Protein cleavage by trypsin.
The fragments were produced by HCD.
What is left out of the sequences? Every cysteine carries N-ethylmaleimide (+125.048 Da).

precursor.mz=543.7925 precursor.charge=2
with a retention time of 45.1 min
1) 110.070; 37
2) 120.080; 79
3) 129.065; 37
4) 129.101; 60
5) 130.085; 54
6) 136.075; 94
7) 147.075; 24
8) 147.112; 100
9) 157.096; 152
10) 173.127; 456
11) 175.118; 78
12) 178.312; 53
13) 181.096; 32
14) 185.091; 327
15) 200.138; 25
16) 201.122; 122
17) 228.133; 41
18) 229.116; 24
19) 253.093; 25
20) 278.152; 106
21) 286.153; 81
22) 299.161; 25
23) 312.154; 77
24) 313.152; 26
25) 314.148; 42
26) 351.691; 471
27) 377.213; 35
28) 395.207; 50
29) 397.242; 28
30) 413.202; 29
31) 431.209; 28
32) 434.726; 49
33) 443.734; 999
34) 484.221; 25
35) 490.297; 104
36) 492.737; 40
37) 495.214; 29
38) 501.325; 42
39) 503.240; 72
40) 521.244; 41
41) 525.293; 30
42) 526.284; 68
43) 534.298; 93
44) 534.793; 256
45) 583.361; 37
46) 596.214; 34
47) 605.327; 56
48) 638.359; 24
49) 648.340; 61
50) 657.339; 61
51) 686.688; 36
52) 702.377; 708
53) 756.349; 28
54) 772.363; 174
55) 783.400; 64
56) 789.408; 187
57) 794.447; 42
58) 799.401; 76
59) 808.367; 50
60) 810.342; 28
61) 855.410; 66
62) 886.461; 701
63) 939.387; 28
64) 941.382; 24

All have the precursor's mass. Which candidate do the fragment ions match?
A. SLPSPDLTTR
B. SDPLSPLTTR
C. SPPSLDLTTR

Final answer: A, SLPSPDLTTR. Match counts for b and y ions: 11 for A, 4 for B and 5 for C.

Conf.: 99%
Explained peaks:
175.118,y1
377.213,y3
490.297,y4
605.327,y5
702.377,y6
351.691,y6++
789.408,y7
395.207,y7++
886.461,y8
443.734,y8++
201.122,b2
434.726,y8-H2O++
173.127,a2
157.096,internal-PS-CO
185.091,internal-PS
229.116,internal-DL
413.202,internal-SPDL
431.209,internal-DLTT